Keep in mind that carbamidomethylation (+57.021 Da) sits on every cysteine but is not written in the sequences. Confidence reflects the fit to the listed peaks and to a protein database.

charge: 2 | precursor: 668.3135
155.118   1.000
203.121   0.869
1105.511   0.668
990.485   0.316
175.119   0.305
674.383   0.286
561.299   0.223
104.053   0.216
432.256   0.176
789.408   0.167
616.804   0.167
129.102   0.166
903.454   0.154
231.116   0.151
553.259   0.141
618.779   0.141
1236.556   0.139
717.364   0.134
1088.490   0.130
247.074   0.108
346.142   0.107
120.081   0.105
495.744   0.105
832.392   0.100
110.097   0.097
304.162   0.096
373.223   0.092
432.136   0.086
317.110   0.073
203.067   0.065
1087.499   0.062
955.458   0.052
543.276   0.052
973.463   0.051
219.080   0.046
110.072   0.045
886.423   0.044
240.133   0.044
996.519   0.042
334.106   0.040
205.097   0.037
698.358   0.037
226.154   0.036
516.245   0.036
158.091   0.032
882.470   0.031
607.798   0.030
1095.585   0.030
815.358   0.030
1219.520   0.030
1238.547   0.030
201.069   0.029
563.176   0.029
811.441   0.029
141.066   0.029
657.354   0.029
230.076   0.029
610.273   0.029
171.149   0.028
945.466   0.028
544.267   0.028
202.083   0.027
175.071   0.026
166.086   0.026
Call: VMDSNDIEKER (high)
Elemental formula: C53H90N16O22S | Explained intensity: 67% | Cleavages seen: 10 of 10 | Protein match: Large ribosomal subunit assembly factor BipA (typA, A0ABR4RCL0) | Residues: 42-52 | Organism: Bordetella bronchiseptica | Observed mass: 1334.612 Da
Ions assigned:
y1 +R	175.12
y2 +E	304.16
y3 +K	432.26
y4 +E	561.30
y5 +I	674.38
y6 +D	789.41
y7 +N	903.45
y8 +S	990.49
y8 2+	495.74
y9 +D	1105.51
y9 2+	553.26
y10 +M	1236.56
y10 2+	618.78
b2 +VM	231.12
b3 +D	346.14
y1-NH3	158.09
y4-NH3	544.27
y5-NH3	657.35
y7-NH3	886.42
y8-NH3	973.46
y9-H2O	1087.50
y9-NH3	1088.49
y10-NH3	1219.52
y10-NH3 2+	610.27
a2	203.12
int(DS-CO)	175.07
int(SN)	202.08
int(DS)	203.07
int(MD-CO)	219.08
int(ND)	230.08
int(MD)	247.07
int(DSN)	317.11
int(MDS)	334.11
int(DSND)	432.14
imm(M)	104.05
Another precursor seems to contribute: KLVNALHSEAVR [z=2] - y6 698.36, y7 811.44, y9 996.52, y10 1095.59

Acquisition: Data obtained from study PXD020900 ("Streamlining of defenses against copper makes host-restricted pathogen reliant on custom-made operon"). The analysed material came from Bordetella bronchiseptica. Sample conditions: material: cells; medium: Stainer-Scholte medium. Proteins were subjected to digestion with trypsin. Measured on Q Exactive.